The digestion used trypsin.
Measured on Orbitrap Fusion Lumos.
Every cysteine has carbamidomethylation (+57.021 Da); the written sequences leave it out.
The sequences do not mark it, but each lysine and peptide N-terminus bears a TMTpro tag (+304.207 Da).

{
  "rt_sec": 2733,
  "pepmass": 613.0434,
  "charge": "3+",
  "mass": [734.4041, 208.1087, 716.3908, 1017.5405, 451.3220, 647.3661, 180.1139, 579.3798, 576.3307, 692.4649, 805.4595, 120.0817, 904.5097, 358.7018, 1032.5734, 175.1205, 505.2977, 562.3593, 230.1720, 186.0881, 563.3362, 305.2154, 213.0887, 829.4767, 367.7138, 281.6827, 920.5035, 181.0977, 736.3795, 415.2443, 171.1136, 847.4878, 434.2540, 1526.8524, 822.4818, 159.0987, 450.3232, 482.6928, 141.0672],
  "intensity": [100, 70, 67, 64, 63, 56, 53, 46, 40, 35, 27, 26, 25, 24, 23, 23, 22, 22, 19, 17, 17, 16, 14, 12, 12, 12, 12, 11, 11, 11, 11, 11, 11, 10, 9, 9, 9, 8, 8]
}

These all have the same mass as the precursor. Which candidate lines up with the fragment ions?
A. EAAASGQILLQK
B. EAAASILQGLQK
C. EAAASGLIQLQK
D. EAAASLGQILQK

Candidate D: EAAASLGQILQK.

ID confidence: 0.99
Interpreted peaks:
| m/z | ion |
|---|---|
| 451.3220 | y1 +K |
| 579.3798 | y2 +Q |
| 692.4649 | y3 +L |
| 434.2540 | b1 +E |
| 505.2977 | b2 +A |
| 576.3307 | b3 +A |
| 647.3661 | b4 +A |
| 734.4041 | b5 +S |
| 847.4878 | b6 +L |
| 904.5097 | b7 +G |
| 1032.5734 | b8 +Q |
| 562.3593 | y2-17 |
| 281.6827 | y2-17^2+ |
| 716.3908 | b5-18 |
| 829.4767 | b6-18 |
| 171.1136 | int. LG |
| 186.0881 | int. GQ |
| 305.2154 | whole tag |